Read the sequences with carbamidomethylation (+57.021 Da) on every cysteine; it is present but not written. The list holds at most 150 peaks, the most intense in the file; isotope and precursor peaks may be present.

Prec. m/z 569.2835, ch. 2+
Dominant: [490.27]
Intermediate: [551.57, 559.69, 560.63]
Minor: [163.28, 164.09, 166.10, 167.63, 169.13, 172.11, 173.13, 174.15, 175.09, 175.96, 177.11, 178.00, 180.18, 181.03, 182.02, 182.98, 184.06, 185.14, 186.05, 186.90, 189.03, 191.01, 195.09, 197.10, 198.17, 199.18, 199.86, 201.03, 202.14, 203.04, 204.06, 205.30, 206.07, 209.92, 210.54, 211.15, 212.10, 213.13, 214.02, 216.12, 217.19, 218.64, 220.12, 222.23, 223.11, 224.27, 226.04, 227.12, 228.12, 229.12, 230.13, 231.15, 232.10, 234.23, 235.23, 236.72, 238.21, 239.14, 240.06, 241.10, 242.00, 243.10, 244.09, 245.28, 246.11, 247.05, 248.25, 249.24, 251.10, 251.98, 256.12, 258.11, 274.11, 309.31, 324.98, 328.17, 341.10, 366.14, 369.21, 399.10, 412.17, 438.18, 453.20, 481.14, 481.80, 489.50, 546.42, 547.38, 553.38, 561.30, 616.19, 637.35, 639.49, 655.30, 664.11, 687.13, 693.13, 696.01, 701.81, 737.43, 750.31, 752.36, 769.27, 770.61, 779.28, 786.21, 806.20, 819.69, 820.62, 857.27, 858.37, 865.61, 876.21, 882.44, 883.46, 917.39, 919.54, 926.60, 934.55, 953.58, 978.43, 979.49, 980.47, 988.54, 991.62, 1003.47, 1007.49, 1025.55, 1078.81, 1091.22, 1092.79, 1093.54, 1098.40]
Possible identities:
1) SAPINSDSQGR(+6.02) (confident)
PTMs: a heavy SILAC label on R11 | Formula: C38[13C]6H74N16O19 | Intensity explained: 56% | Protein: Phosphatidylinositol 5-phosphate 4-kinase type-2 beta (PIP4K2B, P78356)
Peaks accounted for: 453.20 is y4, 481.14 is y9-H2O(2+), 490.27 is y9(2+), 553.38 is b6-NH3, 655.30 is y6, 769.27 is y7

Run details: The sample under study is from Homo sapiens. The sample: strain: Flp-In T-REx 293; material: cells; time: 3 h induction. Proteolytic enzyme: trypsin. Run on LTQ Orbitrap Elite. Fragments were measured at unit resolution, so match them within 0.5 m/z.